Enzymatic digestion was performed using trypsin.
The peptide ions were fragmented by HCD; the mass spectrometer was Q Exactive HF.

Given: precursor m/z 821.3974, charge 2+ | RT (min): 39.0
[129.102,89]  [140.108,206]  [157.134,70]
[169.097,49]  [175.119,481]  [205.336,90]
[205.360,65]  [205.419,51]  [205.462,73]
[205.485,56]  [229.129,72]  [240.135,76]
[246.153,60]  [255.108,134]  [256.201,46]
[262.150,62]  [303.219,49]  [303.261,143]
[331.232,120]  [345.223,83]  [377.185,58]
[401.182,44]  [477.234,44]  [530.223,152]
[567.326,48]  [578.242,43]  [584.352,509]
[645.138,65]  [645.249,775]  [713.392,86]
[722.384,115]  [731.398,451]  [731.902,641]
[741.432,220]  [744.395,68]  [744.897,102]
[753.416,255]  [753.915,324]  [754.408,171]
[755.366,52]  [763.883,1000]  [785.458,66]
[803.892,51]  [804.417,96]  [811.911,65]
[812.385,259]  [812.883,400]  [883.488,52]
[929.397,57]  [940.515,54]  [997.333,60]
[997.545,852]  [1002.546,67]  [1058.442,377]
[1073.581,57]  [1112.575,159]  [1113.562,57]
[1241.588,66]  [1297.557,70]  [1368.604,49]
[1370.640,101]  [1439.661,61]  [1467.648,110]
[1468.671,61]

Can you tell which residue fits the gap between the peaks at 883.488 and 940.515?
gap=57.027; residue=glycine (G); residue mass=57.021

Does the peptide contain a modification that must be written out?
No, none to report.

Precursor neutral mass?
1640.780 Da, i.e. (m/z − 1.00728) × 2.

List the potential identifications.
DREEDGGGLEPAAVAR
ID confidence: confident, 99%
Alternative assignments: none

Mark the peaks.
internal-PA = 169.097; y1+ = 175.119; y2-NH3+ = 229.129; internal-PAA = 240.135; y2+ = 246.153; b2-NH3+ = 255.108; y3+ = 345.223; b3+ = 401.182; b4+ = 530.223; y6-NH3+ = 567.326; b11++ = 578.242; y6+ = 584.352; b5+ = 645.249; y7+ = 713.392; y15-NH3++ = 755.366; y15++ = 763.883; prec-H2O++ = 812.385; prec-NH3++ = 812.883; y9+ = 883.488; b9+ = 929.397; y10+ = 940.515; y11+ = 997.545; b10+ = 1058.442; y12+ = 1112.575; y13+ = 1241.588; b13+ = 1297.557; y14+ = 1370.640; b15+ = 1467.648